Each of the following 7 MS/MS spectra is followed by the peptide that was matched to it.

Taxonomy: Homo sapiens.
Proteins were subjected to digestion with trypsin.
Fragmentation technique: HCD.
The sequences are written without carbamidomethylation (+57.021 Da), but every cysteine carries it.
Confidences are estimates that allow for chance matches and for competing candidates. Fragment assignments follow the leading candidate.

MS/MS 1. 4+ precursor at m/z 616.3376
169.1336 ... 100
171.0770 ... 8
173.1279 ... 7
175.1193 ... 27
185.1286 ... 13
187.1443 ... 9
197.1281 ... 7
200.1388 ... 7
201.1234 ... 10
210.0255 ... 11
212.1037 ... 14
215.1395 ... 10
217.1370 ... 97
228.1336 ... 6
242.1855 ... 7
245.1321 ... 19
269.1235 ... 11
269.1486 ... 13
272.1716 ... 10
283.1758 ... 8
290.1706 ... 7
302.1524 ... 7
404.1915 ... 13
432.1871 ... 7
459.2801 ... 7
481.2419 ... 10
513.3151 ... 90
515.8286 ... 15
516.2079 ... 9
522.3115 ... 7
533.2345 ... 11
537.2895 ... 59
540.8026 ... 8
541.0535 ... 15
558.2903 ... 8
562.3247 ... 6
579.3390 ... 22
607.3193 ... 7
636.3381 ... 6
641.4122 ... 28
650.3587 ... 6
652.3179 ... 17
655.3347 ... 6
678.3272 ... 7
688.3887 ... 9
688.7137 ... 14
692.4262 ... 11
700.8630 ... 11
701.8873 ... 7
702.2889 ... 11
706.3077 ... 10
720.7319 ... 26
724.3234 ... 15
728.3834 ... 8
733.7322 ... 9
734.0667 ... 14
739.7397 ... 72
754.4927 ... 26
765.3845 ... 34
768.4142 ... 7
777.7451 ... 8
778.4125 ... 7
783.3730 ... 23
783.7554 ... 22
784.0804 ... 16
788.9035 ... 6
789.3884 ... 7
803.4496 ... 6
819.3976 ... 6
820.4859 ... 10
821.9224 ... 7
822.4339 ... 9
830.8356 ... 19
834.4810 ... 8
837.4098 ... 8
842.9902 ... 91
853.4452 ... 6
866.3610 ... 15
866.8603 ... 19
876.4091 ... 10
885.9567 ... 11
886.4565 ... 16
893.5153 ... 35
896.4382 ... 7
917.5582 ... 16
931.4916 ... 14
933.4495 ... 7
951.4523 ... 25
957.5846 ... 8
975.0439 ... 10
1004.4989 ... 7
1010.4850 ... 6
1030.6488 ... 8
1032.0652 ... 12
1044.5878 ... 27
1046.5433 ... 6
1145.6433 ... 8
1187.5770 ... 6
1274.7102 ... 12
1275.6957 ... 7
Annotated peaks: {"175.1193": "y1 +R", "513.3151": "y4 +PIQ", "641.4122": "y5 +K", "754.4927": "y6 +L", "917.5582": "y7 +Y", "459.2801": "y7++", "1030.6488": "y8 +L", "515.8286": "y8++", "1274.7102": "y10 +ED", "842.9902": "y14++", "562.3247": "y14+++", "893.5153": "y15++ +T", "975.0439": "y16++ +Y", "650.3587": "y16+++", "1032.0652": "y17++ +N", "688.3887": "y17+++", "720.7319": "y18+++ +P", "540.8026": "y18++++", "739.7397": "y19+++ +G", "245.1321": "b2 +IM", "302.1524": "b3 +G", "834.4810": "y14-NH3++", "217.1370": "a2", "269.1235": "GPN internal", "283.1758": "PGK internal", "432.1871": "GPNY internal", "541.0535": "y18++++ isotope"}
Rank 1: IMGPNYTPGKKEDLYLKPIQR selected as M+1
Chance of being right: 90%

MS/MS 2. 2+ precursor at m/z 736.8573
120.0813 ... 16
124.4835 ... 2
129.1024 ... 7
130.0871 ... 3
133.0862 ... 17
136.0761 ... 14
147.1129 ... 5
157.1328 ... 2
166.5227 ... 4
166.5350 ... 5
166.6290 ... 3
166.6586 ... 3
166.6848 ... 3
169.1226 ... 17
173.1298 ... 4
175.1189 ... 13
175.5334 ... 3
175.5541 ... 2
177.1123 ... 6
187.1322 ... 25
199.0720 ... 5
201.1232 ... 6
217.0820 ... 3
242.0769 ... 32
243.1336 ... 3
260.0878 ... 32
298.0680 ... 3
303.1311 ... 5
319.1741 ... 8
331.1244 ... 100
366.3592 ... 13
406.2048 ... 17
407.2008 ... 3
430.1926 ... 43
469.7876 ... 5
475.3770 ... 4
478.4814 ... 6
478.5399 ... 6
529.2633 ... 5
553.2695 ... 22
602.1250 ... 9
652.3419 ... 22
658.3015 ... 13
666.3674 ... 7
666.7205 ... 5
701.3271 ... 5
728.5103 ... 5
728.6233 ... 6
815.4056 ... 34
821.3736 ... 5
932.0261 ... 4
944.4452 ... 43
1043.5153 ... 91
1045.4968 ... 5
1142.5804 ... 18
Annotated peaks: {"175.1189": "y1 +R", "319.1741": "y3 +GS", "406.2048": "y4 +S", "553.2695": "y5 +F", "652.3419": "y6 +V", "815.4056": "y7 +Y", "944.4452": "y8 +E", "1043.5153": "y9 +V", "1142.5804": "y10 +V", "260.0878": "b2 +[Carbamyl]-SE", "331.1244": "b3 +A", "430.1926": "b4 +V", "529.2633": "b5 +V", "658.3015": "b6 +E", "821.3736": "b7 +Y", "242.0769": "b2-H2O", "303.1311": "a3", "120.0813": "imm F", "136.0761": "imm Y"}
Rank 1: [Carbamyl]-SEAVVEYVFSGSR
Chance of being right: 99%

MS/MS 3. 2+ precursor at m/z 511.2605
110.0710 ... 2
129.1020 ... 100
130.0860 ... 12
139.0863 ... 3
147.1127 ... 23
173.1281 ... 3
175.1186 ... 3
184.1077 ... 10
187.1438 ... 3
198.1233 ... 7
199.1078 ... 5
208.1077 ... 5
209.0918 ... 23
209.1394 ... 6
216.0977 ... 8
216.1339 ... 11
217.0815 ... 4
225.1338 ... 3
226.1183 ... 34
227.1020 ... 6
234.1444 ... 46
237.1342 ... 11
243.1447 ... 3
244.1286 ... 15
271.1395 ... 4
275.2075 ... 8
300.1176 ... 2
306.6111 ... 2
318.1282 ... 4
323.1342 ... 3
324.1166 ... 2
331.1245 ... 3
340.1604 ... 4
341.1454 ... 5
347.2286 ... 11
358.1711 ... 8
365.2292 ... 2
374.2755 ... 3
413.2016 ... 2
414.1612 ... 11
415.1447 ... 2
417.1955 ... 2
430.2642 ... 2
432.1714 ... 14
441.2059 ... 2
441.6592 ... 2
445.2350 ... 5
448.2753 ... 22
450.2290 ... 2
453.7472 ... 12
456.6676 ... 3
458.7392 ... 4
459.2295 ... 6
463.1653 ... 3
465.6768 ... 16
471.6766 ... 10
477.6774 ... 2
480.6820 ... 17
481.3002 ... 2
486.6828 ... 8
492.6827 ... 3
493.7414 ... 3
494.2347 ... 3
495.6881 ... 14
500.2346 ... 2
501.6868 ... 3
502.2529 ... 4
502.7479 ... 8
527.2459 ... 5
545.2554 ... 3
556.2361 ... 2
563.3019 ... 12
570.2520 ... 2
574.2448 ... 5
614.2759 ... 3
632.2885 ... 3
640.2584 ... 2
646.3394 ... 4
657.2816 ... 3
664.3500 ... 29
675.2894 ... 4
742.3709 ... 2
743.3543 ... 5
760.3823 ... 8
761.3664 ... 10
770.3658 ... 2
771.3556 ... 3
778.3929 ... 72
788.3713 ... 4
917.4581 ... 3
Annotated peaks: {"147.1127": "y1 +K", "234.1444": "y2 +S", "347.2286": "y3 +L", "448.2753": "y4 +T", "563.3019": "y5 +D", "664.3500": "y6 +T", "778.3929": "y7 +N", "453.7472": "y8++ +K", "244.1286": "b2 +DK", "358.1711": "b3 +N", "574.2448": "b5 +TD", "675.2894": "b6 +T", "788.3713": "b7 +L", "129.1020": "y1-H2O", "130.0860": "y1-NH3", "430.2642": "y4-H2O", "646.3394": "y6-H2O", "760.3823": "y7-H2O", "761.3664": "y7-NH3", "445.2350": "y8-NH3++", "226.1183": "b2-H2O", "227.1020": "b2-NH3", "340.1604": "b3-H2O", "341.1454": "b3-NH3", "441.2059": "b4-H2O", "556.2361": "b5-H2O", "657.2816": "b6-H2O", "770.3658": "b7-H2O", "771.3556": "b7-NH3", "216.1339": "a2", "502.2529": "parent-H2O++", "502.7479": "parent-NH3++", "216.0977": "NT internal", "217.0815": "TD internal", "243.1447": "KN internal", "300.1176": "TDT-H2O internal", "318.1282": "TDT internal", "331.1245": "NTD internal", "417.1955": "DTLS internal", "432.1714": "NTDT internal"}
Rank 1: DKNTDTLSK
Chance of being right: 90%

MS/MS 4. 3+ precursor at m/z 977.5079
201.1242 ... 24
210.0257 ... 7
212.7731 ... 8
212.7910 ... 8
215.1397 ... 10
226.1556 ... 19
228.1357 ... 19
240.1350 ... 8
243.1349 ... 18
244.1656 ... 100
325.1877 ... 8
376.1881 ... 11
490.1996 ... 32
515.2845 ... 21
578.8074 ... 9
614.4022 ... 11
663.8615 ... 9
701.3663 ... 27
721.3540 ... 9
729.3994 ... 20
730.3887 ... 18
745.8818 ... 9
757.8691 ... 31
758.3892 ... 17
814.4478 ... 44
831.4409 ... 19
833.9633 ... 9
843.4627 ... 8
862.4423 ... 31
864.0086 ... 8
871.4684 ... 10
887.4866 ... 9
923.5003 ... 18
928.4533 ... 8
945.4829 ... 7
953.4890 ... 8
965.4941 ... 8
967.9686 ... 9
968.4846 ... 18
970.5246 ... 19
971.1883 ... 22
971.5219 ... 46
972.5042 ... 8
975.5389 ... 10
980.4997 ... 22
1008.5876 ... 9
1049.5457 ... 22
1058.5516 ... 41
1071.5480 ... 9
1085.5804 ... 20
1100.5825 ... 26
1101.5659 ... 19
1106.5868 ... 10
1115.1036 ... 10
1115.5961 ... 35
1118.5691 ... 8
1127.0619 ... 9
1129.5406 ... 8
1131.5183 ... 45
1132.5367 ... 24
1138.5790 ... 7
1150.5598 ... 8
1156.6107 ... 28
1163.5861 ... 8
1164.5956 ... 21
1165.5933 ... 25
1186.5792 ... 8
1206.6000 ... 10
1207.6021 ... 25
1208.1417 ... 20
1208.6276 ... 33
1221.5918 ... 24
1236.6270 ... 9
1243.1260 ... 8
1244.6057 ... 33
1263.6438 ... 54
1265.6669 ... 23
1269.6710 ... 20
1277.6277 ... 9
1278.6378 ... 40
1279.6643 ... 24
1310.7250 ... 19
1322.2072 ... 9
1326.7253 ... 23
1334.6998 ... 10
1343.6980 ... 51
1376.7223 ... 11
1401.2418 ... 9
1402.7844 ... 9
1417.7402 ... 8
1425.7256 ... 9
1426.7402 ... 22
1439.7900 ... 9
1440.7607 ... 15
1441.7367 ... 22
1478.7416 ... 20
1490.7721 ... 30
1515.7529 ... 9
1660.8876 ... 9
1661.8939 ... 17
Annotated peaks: {"244.1656": "y2 +PK", "614.4022": "y5 +RLT", "843.4627": "y7 +ND", "971.5219": "y8 +Q", "1100.5825": "y9 +E", "1263.6438": "y10 +Y", "1376.7223": "y11 +I", "1490.7721": "y12 +N", "745.8818": "y12++", "1660.8876": "y14 +GL", "887.4866": "y15++ +L", "980.4997": "y17++ +DA", "1058.5516": "y19++ +GV", "1115.1036": "y20++ +L", "1208.1417": "y21++ +W", "1401.2418": "y25++", "515.2845": "b5", "701.3663": "b6 +W", "814.4478": "b7 +L", "871.4684": "b8 +G", "970.5246": "b9 +V", "1085.5804": "b10 +D", "1156.6107": "b11 +A", "578.8074": "b11++", "1269.6710": "b12 +L", "1326.7253": "b13 +G", "663.8615": "b13++", "1439.7900": "b14 +L", "833.9633": "b16++ +NI", "1236.6270": "b22++", "1343.6980": "b24++ +LT", "226.1556": "y2-H2O", "1049.5457": "y19-H2O++", "1106.5868": "y20-NH3++", "1138.5790": "b11-H2O", "1334.6998": "b24-H2O++", "971.1883": "parent-H2O+++", "215.1397": "LT internal", "228.1357": "LN internal", "243.1349": "EL internal", "1115.5961": "y20++ isotope", "1661.8939": "y14 isotope"}
Rank 1: KGSELWLGVDALGLNIYEQNDRLTPK selected as M+1
Chance of being right: 90%

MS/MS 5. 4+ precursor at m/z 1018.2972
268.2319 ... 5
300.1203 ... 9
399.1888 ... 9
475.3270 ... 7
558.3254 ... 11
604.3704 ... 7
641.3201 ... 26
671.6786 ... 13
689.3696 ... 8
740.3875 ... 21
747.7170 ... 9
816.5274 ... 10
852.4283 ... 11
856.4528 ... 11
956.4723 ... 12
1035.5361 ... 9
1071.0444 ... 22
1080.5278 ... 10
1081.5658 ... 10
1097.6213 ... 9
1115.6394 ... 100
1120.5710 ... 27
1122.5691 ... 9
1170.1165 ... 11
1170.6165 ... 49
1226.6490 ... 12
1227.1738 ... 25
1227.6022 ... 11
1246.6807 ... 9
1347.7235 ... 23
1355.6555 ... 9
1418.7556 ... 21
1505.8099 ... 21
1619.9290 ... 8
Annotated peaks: {"475.3270": "y4", "604.3704": "y5 +E", "816.5274": "y7 +VL", "1115.6394": "y10 +PSD", "558.3254": "y10++", "1246.6807": "y11 +M", "1347.7235": "y12 +T", "1418.7556": "y13 +A", "1505.8099": "y14 +S", "689.3696": "b6", "852.4283": "b7 +Y", "1080.5278": "b9 +DI", "1227.6022": "b10 +F", "1355.6555": "b11 +Q", "956.4723": "b16++", "671.6786": "b17+++ +T", "1071.0444": "b18++ +Q", "1120.5710": "b19++ +V", "1170.1165": "b20++ +V", "1226.6490": "b21++ +L", "1097.6213": "y10-H2O", "300.1203": "PSD internal", "399.1888": "PSDV internal", "641.3201": "PSDVLE internal"}
Rank 1: GFKDQIYDIFQKLNSNTQVVLLSATMPSDVLEVTKK
Chance of being right: 99%

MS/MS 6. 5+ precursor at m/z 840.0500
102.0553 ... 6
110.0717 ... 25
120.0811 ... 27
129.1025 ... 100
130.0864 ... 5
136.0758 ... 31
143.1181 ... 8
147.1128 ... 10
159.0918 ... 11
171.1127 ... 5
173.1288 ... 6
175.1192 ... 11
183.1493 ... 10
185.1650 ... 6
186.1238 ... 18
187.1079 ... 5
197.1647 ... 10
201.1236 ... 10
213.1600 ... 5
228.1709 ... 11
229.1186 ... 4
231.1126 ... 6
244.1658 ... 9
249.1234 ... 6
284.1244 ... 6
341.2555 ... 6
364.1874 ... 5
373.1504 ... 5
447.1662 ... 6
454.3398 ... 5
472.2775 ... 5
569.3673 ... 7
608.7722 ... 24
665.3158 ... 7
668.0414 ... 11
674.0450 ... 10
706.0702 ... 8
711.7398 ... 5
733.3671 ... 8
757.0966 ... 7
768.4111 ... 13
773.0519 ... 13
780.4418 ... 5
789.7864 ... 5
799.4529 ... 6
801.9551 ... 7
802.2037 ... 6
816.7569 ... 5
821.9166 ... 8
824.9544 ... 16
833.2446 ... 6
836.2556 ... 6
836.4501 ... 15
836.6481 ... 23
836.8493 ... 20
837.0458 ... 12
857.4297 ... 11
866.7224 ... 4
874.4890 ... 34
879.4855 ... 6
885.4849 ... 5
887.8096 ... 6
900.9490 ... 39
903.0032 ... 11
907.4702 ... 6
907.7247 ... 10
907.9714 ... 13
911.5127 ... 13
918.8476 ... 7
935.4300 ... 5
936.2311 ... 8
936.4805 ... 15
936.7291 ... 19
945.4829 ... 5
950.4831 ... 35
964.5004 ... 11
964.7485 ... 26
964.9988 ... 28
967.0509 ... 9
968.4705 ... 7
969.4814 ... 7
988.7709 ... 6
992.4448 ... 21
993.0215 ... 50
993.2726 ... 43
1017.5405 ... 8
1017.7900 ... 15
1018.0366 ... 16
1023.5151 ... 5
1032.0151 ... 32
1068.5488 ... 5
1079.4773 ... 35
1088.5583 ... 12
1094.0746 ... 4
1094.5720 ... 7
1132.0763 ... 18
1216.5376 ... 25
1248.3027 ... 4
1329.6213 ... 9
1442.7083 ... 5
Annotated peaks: {"175.1192": "y1 +R", "733.3671": "y6", "935.4300": "y8 +SD", "992.4448": "y9 +G", "1079.4773": "y10 +S", "1216.5376": "y11 +H", "608.7722": "y11++", "1329.6213": "y12 +L", "665.3158": "y12++", "1442.7083": "y13 +I", "821.9166": "y15++ +TV", "857.4297": "y16++ +A", "900.9490": "y17++ +S", "950.4831": "y18++ +V", "1032.0151": "y19++ +Y", "1088.5583": "y20++ +L", "1132.0763": "y21++ +S", "816.7569": "y23+++ +GK", "228.1709": "b2 +KV", "341.2555": "b3 +L", "454.3398": "b4 +L", "569.3673": "b5 +D", "768.4111": "b14++", "824.9544": "b15++ +L", "874.4890": "b16++ +V", "903.0032": "b17++ +G", "967.0509": "b18++ +K", "674.0450": "b19+++ +S", "711.7398": "b20+++ +L", "885.4849": "b25+++", "836.2556": "parent-H2O^5", "836.4501": "parent-NH3^5", "173.1288": "SL-CO internal", "185.1650": "VL-CO internal", "186.1238": "GK internal", "187.1079": "VS internal", "201.1236": "SL internal", "213.1600": "VL internal", "229.1186": "LD internal", "364.1874": "SLY internal", "102.0553": "imm E", "110.0717": "imm H", "136.0758": "imm Y", "836.6481": "parent-NH3^5 isotope", "836.8493": "parent-NH3^5 2nd isotope", "837.0458": "parent-NH3^5 3rd isotope"}
Rank 1: KVLLDGVQNPRAEDLVGKSLYVSATVILHSGSDMVQAER selected as M+1
Chance of being right: 90%

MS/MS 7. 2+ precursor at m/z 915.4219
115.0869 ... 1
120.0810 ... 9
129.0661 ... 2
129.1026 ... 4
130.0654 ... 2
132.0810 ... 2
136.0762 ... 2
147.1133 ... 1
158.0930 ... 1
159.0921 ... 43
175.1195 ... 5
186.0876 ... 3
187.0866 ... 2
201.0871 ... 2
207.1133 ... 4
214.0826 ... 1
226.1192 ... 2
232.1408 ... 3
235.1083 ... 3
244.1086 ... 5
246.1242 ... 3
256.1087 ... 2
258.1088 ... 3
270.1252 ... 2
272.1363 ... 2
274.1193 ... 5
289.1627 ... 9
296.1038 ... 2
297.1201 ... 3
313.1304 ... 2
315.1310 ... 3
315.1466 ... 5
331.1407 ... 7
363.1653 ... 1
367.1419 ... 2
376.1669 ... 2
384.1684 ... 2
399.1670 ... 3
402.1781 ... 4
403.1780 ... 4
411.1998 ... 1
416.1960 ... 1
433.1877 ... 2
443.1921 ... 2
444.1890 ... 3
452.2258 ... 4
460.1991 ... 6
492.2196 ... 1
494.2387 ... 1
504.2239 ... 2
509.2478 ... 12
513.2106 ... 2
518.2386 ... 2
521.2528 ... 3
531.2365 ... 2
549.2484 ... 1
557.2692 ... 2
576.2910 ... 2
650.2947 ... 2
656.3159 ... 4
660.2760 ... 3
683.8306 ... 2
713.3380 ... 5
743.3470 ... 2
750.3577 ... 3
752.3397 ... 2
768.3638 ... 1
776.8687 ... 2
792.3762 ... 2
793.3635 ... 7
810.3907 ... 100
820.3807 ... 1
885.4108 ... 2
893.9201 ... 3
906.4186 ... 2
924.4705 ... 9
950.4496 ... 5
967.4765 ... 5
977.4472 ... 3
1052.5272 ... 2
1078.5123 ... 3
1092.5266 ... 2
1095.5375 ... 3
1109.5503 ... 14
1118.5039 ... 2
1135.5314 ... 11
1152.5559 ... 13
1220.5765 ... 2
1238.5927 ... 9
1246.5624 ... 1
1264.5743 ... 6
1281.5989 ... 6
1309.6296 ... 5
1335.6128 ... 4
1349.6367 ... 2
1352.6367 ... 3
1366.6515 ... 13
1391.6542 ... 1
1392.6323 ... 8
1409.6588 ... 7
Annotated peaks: {"175.1195": "y1 +R", "232.1408": "y2 +G", "289.1627": "y3 +G", "452.2258": "y4 +Y", "509.2478": "y5 +G", "656.3159": "y6 +F", "713.3380": "y7 +G", "810.3907": "y8 +P", "967.4765": "y9 +R[Deamidated]", "1095.5375": "y10 +Q", "1152.5559": "y11 +G", "1281.5989": "y12 +E", "1352.6367": "y13 +A", "1409.6588": "y14 +G", "235.1083": "b2 +FS", "549.2484": "b5 +WGA", "158.0930": "y1-NH3", "272.1363": "y3-NH3", "492.2196": "y5-NH3", "793.3635": "y8-NH3", "950.4496": "y9-NH3", "1078.5123": "y10-NH3", "1135.5314": "y11-NH3", "1264.5743": "y12-NH3", "1335.6128": "y13-NH3", "1391.6542": "y14-H2O", "1392.6323": "y14-NH3", "403.1780": "b3-H2O", "460.1991": "b4-H2O", "531.2365": "b5-H2O", "660.2760": "b6-H2O", "207.1133": "a2", "521.2528": "a5", "906.4186": "parent-H2O++", "129.0661": "GA internal", "186.0876": "GQ internal", "201.0871": "AE internal", "244.1086": "WG internal", "246.1242": "SW-CO internal", "256.1087": "SW-H2O internal", "258.1088": "GAE internal", "274.1193": "SW internal", "297.1201": "EGQ-H2O internal", "313.1304": "SWG-H2O internal", "315.1310": "EGQ internal", "315.1466": "WGA internal", "331.1407": "SWG internal", "402.1781": "SWGA internal", "444.1890": "WGAE internal", "120.0810": "imm F", "136.0762": "imm Y", "159.0921": "imm W"}
Rank 1: FSWGAEGQR[Deamidated]PGFGYGGR
Chance of being right: 99%